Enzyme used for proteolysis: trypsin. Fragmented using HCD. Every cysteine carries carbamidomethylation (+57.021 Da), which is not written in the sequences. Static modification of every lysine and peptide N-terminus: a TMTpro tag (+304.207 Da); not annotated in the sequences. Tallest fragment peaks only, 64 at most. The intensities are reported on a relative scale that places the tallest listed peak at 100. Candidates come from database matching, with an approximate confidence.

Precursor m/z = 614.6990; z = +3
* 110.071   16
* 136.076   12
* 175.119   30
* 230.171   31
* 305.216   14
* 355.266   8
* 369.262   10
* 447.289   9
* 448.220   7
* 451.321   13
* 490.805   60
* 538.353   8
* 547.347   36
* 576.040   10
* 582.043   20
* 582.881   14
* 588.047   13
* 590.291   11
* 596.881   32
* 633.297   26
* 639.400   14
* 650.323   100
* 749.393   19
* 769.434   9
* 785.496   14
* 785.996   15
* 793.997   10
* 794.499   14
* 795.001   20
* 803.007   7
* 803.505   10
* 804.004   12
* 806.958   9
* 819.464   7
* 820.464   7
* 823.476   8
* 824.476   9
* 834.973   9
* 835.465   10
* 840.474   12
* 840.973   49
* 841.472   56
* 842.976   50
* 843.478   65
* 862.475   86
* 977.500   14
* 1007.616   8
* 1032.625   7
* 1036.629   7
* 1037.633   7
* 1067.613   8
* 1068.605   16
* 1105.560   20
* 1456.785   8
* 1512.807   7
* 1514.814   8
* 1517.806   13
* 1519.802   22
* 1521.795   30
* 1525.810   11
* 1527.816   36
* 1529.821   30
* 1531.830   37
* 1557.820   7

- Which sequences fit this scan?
  KQDLVPGTGYR
Match probability: 99%
Other candidates: none found

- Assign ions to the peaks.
  650.323 (y6) | 862.475 (y8) | 490.805 (b3++) | 547.347 (b4++) | 596.881 (b5++) | 175.119 (y1) | 633.297 (y6-NH3) | 1105.560 (y10) | 749.393 (y7) | 977.500 (y9) | 305.216 (cleaved tag) | 136.076 (imm Y) | 369.262 (b1++)

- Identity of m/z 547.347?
  m/z 547.347 represents b4++, namely the first 4 residues (KQDL), charge 2+.